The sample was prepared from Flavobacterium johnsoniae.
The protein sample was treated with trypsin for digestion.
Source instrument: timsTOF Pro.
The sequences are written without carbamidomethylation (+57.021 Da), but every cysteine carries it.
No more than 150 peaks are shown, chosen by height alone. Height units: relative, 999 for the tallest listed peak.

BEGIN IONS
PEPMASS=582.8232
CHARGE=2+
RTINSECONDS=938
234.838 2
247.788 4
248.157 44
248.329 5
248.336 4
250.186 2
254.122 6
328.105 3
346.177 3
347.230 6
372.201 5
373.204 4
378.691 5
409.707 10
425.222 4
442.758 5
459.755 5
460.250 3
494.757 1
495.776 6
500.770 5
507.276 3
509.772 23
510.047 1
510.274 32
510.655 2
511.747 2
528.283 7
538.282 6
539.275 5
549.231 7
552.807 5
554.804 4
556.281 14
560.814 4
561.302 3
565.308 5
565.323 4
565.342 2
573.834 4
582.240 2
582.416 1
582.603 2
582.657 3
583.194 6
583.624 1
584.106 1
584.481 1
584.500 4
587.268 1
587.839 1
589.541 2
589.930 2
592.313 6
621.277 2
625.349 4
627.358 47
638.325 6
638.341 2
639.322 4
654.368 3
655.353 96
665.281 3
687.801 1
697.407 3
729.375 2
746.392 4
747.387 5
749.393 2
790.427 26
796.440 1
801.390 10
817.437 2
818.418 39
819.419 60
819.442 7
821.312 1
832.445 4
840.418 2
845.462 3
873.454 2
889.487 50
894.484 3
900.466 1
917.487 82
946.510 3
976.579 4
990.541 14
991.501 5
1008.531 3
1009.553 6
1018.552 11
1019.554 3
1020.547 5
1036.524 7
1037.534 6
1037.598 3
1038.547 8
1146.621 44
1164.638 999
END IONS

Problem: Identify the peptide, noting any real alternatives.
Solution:
1. RNTPSVYVTK (99%)

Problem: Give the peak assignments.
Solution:
* 248.157 = y2
* 347.230 = y3
* 894.484 = y8
* 1008.531 = y9
* 372.201 = b3
* 556.281 = b5
* 655.353 = b6
* 818.418 = b7
* 409.707 = b7++
* 917.487 = b8
* 509.772 = b9++
* 990.541 = y9-H2O
* 991.501 = y9-NH3
* 254.122 = b2-NH3
* 538.282 = b5-H2O
* 638.325 = b6-NH3
* 801.390 = b7-NH3
* 900.466 = b8-NH3
* 500.770 = b9-H2O++
* 627.358 = a6
* 790.427 = a7
* 889.487 = a8
* 1164.638 = parent